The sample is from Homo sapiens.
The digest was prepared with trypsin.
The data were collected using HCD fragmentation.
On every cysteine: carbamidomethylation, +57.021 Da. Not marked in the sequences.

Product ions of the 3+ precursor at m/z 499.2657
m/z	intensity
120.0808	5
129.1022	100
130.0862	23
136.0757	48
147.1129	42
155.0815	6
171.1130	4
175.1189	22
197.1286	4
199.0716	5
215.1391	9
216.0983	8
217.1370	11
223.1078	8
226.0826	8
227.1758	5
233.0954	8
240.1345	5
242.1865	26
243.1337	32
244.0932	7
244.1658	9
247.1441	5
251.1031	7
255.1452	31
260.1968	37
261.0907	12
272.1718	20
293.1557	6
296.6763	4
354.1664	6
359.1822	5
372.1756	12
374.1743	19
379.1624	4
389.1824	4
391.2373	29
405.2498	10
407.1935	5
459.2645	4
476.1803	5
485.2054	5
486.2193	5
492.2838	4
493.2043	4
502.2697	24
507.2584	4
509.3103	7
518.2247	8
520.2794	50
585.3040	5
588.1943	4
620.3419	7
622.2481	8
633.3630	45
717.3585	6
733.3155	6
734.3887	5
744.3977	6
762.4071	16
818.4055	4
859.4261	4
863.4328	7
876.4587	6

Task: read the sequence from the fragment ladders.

Taking the precursor at m/z 499.2657 with its charge of 3+, we get a neutral mass of 1494.775 Da.

From a start of water plus a proton (19.018), the y ions read from the C-terminal end:
y1 147.1129: +128.0951 = K
y2 260.1968: +113.0839 = L/I
y3 391.2373: +131.0405 = M
y4 520.2794: +129.0421 = E
y5 633.3630: +113.0836 = L/I
y6 762.4071: +129.0441 = E
y7 876.4587: +114.0516 = N
What is left from the last y ion to MH+: 619.32 = a stretch of undetermined residues

Beginning at a proton (1.007), read the b ions from the N-terminus:
b2 242.1865: +241.1792 = maybe K + L/I; order not shown
b3 405.2498: +163.0633 = Y
b4 492.2838: +87.0340 = S
b5 620.3419: +128.0581 = Q
b6 734.3887: +114.0468 = N
b7 863.4328: +129.0441 = E

Putting the steps together: (241.1792 Da)YSQNELEMLK. This is not a full sequence. Mass does not tell L from I, so L stands for either.

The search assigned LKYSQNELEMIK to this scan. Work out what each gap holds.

The gap of 241.1792 is LK, calculated 241.179.
Its calculated mass is 1494.775 Da, and the precursor gives 1494.775.

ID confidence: almost certain, 99%
Explained peaks: 147.11 is y1 +K, 260.20 is y2 +I, 391.24 is y3 +M, 520.28 is y4 +E, 633.36 is y5 +L, 762.41 is y6 +E, 876.46 is y7 +N, 242.19 is b2 +LK, 405.25 is b3 +Y, 492.28 is b4 +S, 620.34 is b5 +Q, 734.39 is b6 +N, 863.43 is b7 +E, 129.10 is y1-H2O, 130.09 is y1-NH3, 502.27 is y4-H2O, 744.40 is y6-H2O, 859.43 is y7-NH3, 717.36 is b6-NH3, 359.18 is b6-NH3 2+, 215.14 is EL-CO internal, 216.10 is SQ internal, 223.11 is YS-CO internal, 226.08 is NE-H2O internal, 233.10 is EM-CO internal, 243.13 is EL internal, 244.09 is NE internal, 251.10 is YS internal, 261.09 is EM internal, 354.17 is ELE-H2O internal, 372.18 is ELE internal, 374.17 is LEM internal, 379.16 is YSQ internal, 486.22 is NELE internal, 493.20 is YSQN internal, 507.26 is KYSQ internal, 136.08 is immonium Y